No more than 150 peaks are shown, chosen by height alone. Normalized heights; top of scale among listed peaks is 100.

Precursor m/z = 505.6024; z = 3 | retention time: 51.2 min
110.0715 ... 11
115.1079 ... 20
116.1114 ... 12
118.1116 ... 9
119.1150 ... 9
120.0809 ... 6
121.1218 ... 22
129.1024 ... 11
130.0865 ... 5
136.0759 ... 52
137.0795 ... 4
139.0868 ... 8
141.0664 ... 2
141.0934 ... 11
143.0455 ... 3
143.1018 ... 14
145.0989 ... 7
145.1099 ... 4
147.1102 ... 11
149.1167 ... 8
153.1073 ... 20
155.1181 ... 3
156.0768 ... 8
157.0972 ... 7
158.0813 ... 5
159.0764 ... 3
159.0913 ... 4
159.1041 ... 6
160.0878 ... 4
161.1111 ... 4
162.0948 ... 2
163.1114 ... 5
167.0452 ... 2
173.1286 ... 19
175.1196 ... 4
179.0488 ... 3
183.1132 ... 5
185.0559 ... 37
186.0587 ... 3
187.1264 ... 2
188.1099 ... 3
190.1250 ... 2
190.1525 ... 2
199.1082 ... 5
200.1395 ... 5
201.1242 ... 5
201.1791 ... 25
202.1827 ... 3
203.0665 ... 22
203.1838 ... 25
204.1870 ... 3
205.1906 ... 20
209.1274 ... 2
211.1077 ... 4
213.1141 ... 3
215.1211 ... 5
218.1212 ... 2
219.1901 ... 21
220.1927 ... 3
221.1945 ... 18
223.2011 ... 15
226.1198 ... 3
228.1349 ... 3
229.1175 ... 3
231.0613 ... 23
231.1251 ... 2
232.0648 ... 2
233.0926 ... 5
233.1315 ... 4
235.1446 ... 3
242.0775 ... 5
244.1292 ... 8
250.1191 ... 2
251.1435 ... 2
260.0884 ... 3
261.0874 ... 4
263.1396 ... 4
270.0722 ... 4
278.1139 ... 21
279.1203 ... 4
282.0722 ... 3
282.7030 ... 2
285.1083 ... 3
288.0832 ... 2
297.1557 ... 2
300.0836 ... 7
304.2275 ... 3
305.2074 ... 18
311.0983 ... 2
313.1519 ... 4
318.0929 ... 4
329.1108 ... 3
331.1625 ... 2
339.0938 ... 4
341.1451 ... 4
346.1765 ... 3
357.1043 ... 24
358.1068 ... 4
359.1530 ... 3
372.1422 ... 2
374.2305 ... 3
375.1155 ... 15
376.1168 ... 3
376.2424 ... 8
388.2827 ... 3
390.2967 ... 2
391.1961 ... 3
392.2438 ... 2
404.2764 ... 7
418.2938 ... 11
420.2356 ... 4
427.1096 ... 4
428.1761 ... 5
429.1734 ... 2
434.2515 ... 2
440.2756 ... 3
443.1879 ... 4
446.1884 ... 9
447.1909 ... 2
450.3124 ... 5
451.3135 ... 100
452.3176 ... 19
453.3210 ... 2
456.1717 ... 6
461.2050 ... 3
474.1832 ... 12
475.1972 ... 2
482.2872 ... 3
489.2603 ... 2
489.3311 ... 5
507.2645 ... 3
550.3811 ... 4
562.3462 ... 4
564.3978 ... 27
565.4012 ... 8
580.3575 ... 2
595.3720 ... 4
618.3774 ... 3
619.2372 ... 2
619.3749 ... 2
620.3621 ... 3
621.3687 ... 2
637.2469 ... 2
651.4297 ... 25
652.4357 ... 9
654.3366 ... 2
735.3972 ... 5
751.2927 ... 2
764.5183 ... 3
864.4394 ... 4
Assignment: DDSGVYNISLK[iTRAQ8plex]
ID confidence: 0.99
Molecular formula: C59[13C]7H107N16[15N]O23
Error: -5.1 ppm
Backbone bonds with an ion: 9 of 10
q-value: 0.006
Neutral mass: 1513.785 Da
Residues the ladder does not order: none
Peak annotations:
reporter	115.1079
reporter	116.1114
reporter	118.1116
reporter	119.1150
reporter	121.1218
imm. Y	136.0759
imm. Y iso1	137.0795
a2	203.0665
internal SGV-H2O	226.1198
b2	231.0613
b2 iso1	232.0648
internal DSG-H2O	242.0775
internal SGV	244.1292
internal DSG	260.0884
y2^2+	282.7030
b3-H2O	300.0836
b3	318.0929
b4-H2O	357.1043
b4-H2O iso1	358.1068
internal DSGV	359.1530
b4	375.1155
b4 iso1	376.1168
internal YNI	391.1961
a5	446.1884
a5 iso1	447.1909
y1	451.3135
y1 iso1	452.3176
y1 iso2	453.3210
b5-H2O	456.1717
b5	474.1832
y2	564.3978
y2 iso1	565.4012
b6-H2O	619.2372
b6	637.2469
y3	651.4297
y3 iso1	652.4357
b7	751.2927
y4	764.5183

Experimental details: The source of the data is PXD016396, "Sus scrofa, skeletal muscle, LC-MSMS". Sample source (organism): Sus scrofa domesticus. Experimental condition: run type: fraction series; strain: Duroc x Landrace x Large White crossbred; material: longissimus dorsi skeletal muscle; multiplexed diets: control (1.31% lysine), lysine deficiency (0.83% lysine), lysine rescue, pooled reference; fraction: 10. Digest: trypsin. For these measurements the instrument was Orbitrap Fusion and fragmentation was done by HCD.